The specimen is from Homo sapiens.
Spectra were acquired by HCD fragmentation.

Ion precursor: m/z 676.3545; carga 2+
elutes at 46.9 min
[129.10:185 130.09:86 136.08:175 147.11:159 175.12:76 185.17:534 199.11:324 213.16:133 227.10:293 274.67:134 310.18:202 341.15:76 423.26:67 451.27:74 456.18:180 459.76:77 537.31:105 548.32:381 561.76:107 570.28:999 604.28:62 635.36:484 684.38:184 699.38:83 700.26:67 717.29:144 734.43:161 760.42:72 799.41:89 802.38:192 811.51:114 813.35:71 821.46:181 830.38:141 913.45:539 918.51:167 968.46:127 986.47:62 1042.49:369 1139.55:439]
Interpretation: LVPENDFNLYK, firm, 99%
Modified residues: none
Share of listed intensity explained: 66%
Bonds covered: 9 of 10
Protein match: Beta-1,4-galactosyltransferase 4 (B4GALT4, O60513)
Position in protein: 197-207
Organism: Homo sapiens
Observed mass: 1350.694 Da
Assignments: 129.10 is y1-H2O, 130.09 is y1-NH3, 136.08 is Imm-Y, 147.11 is y1, 185.17 is a2, 199.11 is PE-CO internal, 213.16 is b2, 227.10 is PE internal, 310.18 is y2, 341.15 is PEN internal, 423.26 is y3, 456.18 is PEND internal, 537.31 is y4, 561.76 is y9-NH3 2+, 570.28 is y9 2+, 684.38 is y5, 717.29 is PENDFN internal, 799.41 is y6, 913.45 is y7, 1042.49 is y8, 1139.55 is y9